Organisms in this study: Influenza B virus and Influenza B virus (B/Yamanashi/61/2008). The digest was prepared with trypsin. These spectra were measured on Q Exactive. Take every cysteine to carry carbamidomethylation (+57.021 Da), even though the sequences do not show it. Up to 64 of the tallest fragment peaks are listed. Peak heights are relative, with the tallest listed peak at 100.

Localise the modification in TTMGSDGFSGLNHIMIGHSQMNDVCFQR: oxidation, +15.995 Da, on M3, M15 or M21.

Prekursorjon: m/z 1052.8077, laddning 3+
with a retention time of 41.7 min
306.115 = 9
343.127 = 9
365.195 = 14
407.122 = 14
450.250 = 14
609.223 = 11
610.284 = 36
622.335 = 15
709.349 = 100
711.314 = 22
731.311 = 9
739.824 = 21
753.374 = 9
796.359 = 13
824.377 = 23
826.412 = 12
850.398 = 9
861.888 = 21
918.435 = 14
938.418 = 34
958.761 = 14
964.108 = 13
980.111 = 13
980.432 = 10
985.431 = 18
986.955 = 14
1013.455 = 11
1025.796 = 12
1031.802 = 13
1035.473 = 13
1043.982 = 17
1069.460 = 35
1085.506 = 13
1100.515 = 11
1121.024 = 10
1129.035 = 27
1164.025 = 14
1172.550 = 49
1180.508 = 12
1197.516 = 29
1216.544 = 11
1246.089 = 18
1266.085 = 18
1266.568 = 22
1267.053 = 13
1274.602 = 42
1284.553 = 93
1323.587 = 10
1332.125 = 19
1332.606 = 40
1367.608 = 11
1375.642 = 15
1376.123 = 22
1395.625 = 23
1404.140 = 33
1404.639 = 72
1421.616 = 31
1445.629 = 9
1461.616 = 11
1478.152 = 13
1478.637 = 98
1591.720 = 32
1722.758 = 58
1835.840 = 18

Answer: M3 (TTM(+15.99)GSDGFSGLNHIMIGHSQMNDVCFQR). y20²⁺ at 1172.550, y22²⁺ at 1274.602 and y14 at 1722.758: consistent with M3, not with M15. ion(s): y10 at 1284.553, y12 at 1478.637 and y14 at 1722.758 | fits: M3 | does not fit: M21.

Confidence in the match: 0.99
Fragment ions: 709.349 = y5 | 1478.637 = y12 | 1284.553 = y10 | 1404.639 = y25²⁺ M+1 | 1722.758 = y14 | 1172.550 = y20²⁺ | 1274.602 = y22²⁺ | 610.284 = y4 | 1069.460 = y8 | 938.418 = y7 | 1404.140 = y25²⁺ | 1591.720 = y13 | 1421.616 = y11 | 1197.516 = y9 | 1129.035 = y19²⁺ | 824.377 = y6 | 1395.625 = y25-NH3²⁺ | 1266.568 = y10-H2O | 711.314 = y11²⁺ | 861.888 = y14²⁺ | 739.824 = y12²⁺ | 1332.125 = y23²⁺ | 1835.840 = y15 | 1246.089 = y21²⁺ | 1266.085 = y22-NH3²⁺ | 1043.982 = y17²⁺ | 1375.642 = y24²⁺ | 986.955 = y16²⁺ | 365.195 = int. LNH | 1164.025 = y20-NH3²⁺ | 918.435 = y15²⁺ | 450.250 = y3 | 1035.473 = b20-H2O²⁺ | 796.359 = y13²⁺ | 1180.508 = y9-NH3 | 1461.616 = y12-NH3 | 609.223 = b6 | 1100.515 = y18²⁺ | 980.432 = b19²⁺ | 1323.587 = y23-NH3²⁺ | 731.311 = y12-NH3²⁺ | 306.115 = int. TM(+15.99)G